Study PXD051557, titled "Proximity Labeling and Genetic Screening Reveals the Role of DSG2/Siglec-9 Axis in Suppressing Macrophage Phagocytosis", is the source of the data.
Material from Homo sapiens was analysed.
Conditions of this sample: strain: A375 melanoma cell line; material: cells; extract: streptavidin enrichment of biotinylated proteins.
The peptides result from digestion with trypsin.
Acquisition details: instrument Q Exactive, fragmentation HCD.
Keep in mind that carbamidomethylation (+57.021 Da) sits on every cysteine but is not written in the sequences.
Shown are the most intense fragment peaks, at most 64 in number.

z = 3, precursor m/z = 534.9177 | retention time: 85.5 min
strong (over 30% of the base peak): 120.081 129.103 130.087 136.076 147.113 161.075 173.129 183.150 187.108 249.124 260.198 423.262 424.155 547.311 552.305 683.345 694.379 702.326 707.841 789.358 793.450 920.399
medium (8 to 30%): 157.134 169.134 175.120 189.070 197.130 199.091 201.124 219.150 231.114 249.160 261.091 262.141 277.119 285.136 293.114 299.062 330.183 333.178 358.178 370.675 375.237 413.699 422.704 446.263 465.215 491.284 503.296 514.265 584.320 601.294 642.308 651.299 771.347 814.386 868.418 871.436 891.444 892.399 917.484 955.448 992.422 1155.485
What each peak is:
147.113: y1
260.198: y2
423.262: y3
552.305: y4
683.345: y5
814.386: y6
651.299: y10^2
707.841: y11^2
189.070: b2
702.326: b6
789.358: b7
920.399: b8
129.103: y1-H2O
130.087: y1-NH3
771.347: b7-H2O
161.075: a2
892.399: a8
261.091: int. ME
293.114: int. EY
424.155: int. MEY
514.265: int. LRED
136.076: Y immonium
Call: GMLREDSMMEYLK (firm, 99%)
Modifications: none | Molecular formula: C67H111N17O22S3 | Calculated mass: 1601.7252 Da | Share of listed intensity explained: 52% | Backbone bonds with an ion: 9 of 12 | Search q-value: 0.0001 | Protein match: Radixin (RDX, P35241) | Residues: 181-193 | Organism: Homo sapiens | Precursor neutral mass: 1601.731 Da | Order not shown by the fragments: G1-M2, R4-D6